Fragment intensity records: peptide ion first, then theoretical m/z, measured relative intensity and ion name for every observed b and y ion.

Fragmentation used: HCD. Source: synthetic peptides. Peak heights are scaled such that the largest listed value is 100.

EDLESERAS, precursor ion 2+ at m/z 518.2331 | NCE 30
549.26 100 y5
678.31 55 y6
245.08 28 b2
791.39 22 y7
462.23 16 y4
333.19 9 y3
906.42 6 y8
358.16 5 b3
396.20 4 y7++
106.05 3 y1
177.09 3 y2
487.20 1 b4

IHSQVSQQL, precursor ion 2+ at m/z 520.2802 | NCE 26
565.31 100 b5
780.40 57 b7
652.34 40 b6
260.16 39 y2
454.73 29 b8++
908.46 29 b8
390.70 25 b7++
466.24 23 b4
251.15 18 b2
132.10 16 y1
326.67 11 b6++
475.25 7 y4
388.22 6 y3
338.18 5 b3
283.16 4 b5++
574.32 3 y5

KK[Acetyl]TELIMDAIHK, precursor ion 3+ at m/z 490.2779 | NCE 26
642.38 100 b5
714.36 92 y6
583.32 50 y5
755.47 42 b6
529.30 27 b4
357.68 26 y6++
284.17 16 y2
468.29 14 y4
827.44 13 y7
414.23 10 y7++
147.11 5 y1
397.26 5 y3
670.87 4 y11++
321.69 3 b5++
378.24 3 b6++
661.86 3 b11++
234.65 2 y4++
265.15 2 b4++
292.16 2 y5++
299.21 2 b2
400.26 2 b3
470.77 2 y8++
501.27 2 b8++
1001.53 2 b8
1185.65 2 b10
886.51 1 b7
1072.57 1 b9

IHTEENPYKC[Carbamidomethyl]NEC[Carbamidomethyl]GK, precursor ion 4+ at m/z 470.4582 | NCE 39
251.15 100 b2
767.28 59 y6
364.16 48 y3
895.38 31 y7
204.13 29 y2
352.20 25 b3
578.25 25 y9++
529.72 23 y8++
147.11 21 y1
607.25 21 y5
448.19 20 y7++
610.28 18 b5
493.21 16 y4
481.24 15 b4
1058.44 13 y8
385.84 11 y9+++
724.33 2 b6

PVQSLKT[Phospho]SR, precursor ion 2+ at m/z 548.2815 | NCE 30
325.19 100 b3
197.13 99 b2
262.15 95 y2
771.38 82 y6
175.12 39 y1
525.30 32 b5
412.22 30 b4
450.22 29 y7++
653.40 24 b6

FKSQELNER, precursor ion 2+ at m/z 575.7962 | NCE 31
875.42 100 y7
502.26 28 y8++
276.17 22 b2
175.12 11 y1
788.39 11 y6
660.33 10 y5
531.29 7 y4
418.20 5 y3
363.20 4 b3
304.16 2 y2
491.26 1 b4
620.30 1 b5

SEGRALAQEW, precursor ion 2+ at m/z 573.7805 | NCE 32
813.42 100 b8
942.46 98 b9
205.10 75 y1
685.36 65 b7
614.33 42 b6
930.48 16 y8
217.08 13 b2
430.20 10 b4
501.24 10 b5
334.14 9 y2
407.21 7 b8++
471.74 5 b9++
343.19 4 b7++
307.67 2 b6++
462.20 2 y3
533.24 1 y4

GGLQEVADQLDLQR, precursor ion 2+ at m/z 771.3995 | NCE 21
958.50 100 y8
887.46 49 y7
584.30 46 b6
1057.56 41 y9
531.29 39 y4
1186.61 32 y10
485.24 27 b5
655.34 27 b7
657.84 22 y11++
356.19 20 b4
644.37 20 y5
772.43 20 y6
303.18 17 y2
416.26 17 y3
1011.51 17 b10
175.12 15 y1
228.13 12 b3
770.37 10 b8
898.43 10 b9
714.38 7 y12++
1126.54 7 b11
1239.62 7 b12
1367.68 7 b13
1314.66 2 y11

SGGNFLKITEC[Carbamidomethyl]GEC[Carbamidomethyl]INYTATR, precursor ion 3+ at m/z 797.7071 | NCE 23
725.36 100 y6
998.47 50 y8
838.44 48 y7
611.31 39 y5
448.25 27 y4
777.34 23 b14++
1047.55 23 b10
499.74 18 y8++
1184.54 18 y10
697.32 17 b13++
1393.64 17 b13
672.79 16 y11++
817.46 14 b8
964.96 14 y16++
576.28 13 b6
972.43 13 b17++
1038.50 13 y17++
347.20 12 y3
908.42 12 y15++
1127.52 11 y9
1207.58 11 b11
276.17 10 y2
890.90 10 b16++
918.50 9 b9
1553.67 9 b14
316.13 8 b4
463.19 7 b5
632.80 7 b12++
704.37 7 b7
737.31 7 y12++
1344.57 7 y11
175.12 6 y1
419.72 5 y7++
604.29 5 b11++
1264.60 5 b12
145.06 4 b2
1022.96 3 b18++

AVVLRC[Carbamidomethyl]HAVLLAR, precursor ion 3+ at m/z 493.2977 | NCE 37
175.12 100 y1
654.39 88 y11++
171.11 37 b2
571.39 32 y5
472.32 29 y4
604.86 25 y10++
418.73 24 b7++
642.43 21 y6
359.24 18 y3
454.25 10 b8++
703.92 10 y12++
548.31 9 y9++
836.46 9 b7
939.52 9 y8
779.49 8 y7
699.40 7 b6
270.18 6 b3
470.26 6 y8++
246.16 5 y2
539.37 4 b5
390.25 3 y7++

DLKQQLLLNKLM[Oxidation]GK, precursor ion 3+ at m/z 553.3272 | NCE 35
613.33 100 b5
706.39 96 y6
819.48 79 y7
726.41 65 b6
464.25 60 y4
715.43 57 y12++
351.17 47 y3
592.35 38 y5
651.38 34 y11++
204.13 32 y2
932.56 29 y8
839.50 28 b7
410.24 27 y7++
353.70 25 y6++
363.71 24 b6++
485.27 24 b4
147.11 23 y1
307.17 22 b5++
229.12 19 b2
466.78 16 y8++
523.33 12 y9++
587.35 12 y10++
357.21 10 b3
296.68 9 y5++
1045.64 8 y9
420.25 7 b7++
952.58 3 b8
1173.70 3 y10

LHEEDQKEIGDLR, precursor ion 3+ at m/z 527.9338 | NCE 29
288.20 100 y2
251.15 53 b2
573.34 42 y5
702.38 42 y6
666.33 41 y11++
460.25 32 y4
624.26 30 b5
505.23 19 b8++
647.80 15 b11++
479.77 14 y8++
752.32 14 b6
734.85 12 y12++
380.19 10 b3
415.74 7 y7++
175.12 6 y1
601.80 6 y10++
830.47 6 y7
509.24 5 b4
561.77 5 b9++
537.28 4 y9++
403.23 3 y3
880.42 3 b7
440.71 2 b7++
1073.56 1 y9

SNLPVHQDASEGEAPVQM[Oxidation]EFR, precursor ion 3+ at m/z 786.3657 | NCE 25
922.45 100 y7
461.73 66 y7++
682.81 26 b13++
497.24 22 y8++
1435.64 22 b14
993.48 18 y8
718.33 17 b14++
202.08 16 b2
618.29 11 b12++
726.32 11 y5
1178.54 10 b11
1179.55 10 y10
962.47 9 b9
1021.97 9 y18++
1364.61 9 b13
315.17 7 b3
825.39 7 y6
1049.50 7 b10
598.27 6 y4
1122.52 5 y9
1235.57 5 b12
589.78 4 b11++
322.19 3 y2
175.12 2 y1
590.28 2 y10++
776.40 2 b7
923.90 2 y16++
451.23 1 y3
525.25 1 b10++
766.85 1 b15++
891.43 1 b8